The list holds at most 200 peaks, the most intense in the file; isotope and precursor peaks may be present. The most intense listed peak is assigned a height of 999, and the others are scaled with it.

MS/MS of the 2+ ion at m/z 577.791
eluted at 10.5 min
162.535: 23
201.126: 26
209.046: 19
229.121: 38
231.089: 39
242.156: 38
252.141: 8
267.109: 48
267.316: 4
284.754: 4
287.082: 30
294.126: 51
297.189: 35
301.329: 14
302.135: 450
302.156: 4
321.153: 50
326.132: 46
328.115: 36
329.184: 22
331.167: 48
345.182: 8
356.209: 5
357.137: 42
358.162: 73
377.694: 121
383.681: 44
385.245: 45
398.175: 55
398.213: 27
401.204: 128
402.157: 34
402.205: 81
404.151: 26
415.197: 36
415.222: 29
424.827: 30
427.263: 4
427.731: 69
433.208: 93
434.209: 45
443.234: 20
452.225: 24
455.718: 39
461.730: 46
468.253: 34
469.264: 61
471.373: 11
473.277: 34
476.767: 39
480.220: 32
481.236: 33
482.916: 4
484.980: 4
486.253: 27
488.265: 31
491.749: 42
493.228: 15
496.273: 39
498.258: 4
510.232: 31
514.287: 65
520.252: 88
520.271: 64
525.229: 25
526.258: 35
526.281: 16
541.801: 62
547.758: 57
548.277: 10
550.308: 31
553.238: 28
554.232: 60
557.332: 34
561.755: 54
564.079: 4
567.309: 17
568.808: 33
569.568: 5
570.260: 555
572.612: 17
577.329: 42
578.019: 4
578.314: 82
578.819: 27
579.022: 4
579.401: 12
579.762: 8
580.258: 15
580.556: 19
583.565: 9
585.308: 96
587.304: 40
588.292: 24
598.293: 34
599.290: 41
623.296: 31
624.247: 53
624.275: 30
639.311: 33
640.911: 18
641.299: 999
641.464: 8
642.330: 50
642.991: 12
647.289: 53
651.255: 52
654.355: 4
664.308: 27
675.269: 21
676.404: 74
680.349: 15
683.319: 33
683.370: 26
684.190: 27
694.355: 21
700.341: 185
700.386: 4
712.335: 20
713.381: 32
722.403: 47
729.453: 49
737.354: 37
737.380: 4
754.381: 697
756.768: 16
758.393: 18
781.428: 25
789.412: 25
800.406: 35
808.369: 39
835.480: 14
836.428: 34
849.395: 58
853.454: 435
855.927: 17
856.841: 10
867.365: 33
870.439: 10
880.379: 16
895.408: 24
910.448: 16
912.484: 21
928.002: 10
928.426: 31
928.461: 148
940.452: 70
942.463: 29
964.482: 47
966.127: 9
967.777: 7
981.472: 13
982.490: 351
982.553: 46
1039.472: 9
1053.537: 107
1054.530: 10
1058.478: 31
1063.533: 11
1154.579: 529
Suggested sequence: TAEVLAHEER
Match confidence: 0.99
Modifications: none; Theoretical neutral mass: 1153.5728 Da; Explained intensity: 54%; Cleavages seen: 7 of 9; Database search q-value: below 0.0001; Protein: Tuftelin-interacting protein 11 (Tfip11, Q9ERA6); Residues: 360-369; Protein's organism: Mus musculus; Precursor neutral mass: 1153.567 Da
Explained peaks: internal HE = 267.109; b3 = 302.135; y5++ = 321.153; y6++ = 377.694; b4 = 401.204; y3-H2O = 415.197; y3 = 433.208; y3 13C = 434.209; y8++ = 491.749; b5-H2O = 496.273; b5 = 514.287; y4-NH3 = 553.238; b6-H2O = 567.309; y4 = 570.260; y5-H2O = 623.296; y5-NH3 = 624.275; y5 = 641.299; y6-NH3 = 737.354; y6 = 754.381; y7-NH3 = 836.428; y7 = 853.454; y8-H2O = 964.482; y8 = 982.490; y9 = 1053.537; precursor = 1154.579

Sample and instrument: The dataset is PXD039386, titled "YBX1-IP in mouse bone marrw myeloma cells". The material is from Mus musculus. The sample: material: bone marrow myeloma cells; treatment: immunoprecipitation with anti-YBX1 antibody; extract: YBX1 immunoprecipitate, in-gel trypsin digest. Digestion of the proteins employed trypsin. The spectra come from Q Exactive HF, and fragmentation was by CID.